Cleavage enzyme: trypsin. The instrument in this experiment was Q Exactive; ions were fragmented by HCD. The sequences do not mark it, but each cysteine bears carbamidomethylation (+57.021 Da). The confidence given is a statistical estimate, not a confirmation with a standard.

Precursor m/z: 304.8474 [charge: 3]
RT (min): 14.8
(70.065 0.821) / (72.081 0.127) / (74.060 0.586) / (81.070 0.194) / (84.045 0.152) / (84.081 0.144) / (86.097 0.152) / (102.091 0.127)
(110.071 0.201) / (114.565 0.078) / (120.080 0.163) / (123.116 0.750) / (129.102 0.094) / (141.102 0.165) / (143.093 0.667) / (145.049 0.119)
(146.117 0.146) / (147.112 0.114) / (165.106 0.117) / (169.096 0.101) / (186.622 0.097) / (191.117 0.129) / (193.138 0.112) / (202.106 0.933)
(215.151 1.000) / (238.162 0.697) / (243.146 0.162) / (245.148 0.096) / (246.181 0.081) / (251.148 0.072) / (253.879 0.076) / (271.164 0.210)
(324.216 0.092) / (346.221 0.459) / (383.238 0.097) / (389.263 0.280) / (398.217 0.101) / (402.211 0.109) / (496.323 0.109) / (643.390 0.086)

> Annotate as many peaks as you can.
147.112: y1 +K, 74.060: y1++, 246.181: y2 +V, 383.238: y3 +H, 496.323: y4 +L, 643.390: y5 +F, 271.164: y7+++ +PA, 129.102: y1-H2O, 398.217: internal FLH, 70.065: immonium P, 72.081: immonium V, 84.081: immonium K-NH3, 86.097: immonium L/I, 110.071: immonium H, 120.080: immonium F

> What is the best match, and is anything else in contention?
#1 TPAFLHVK - 99%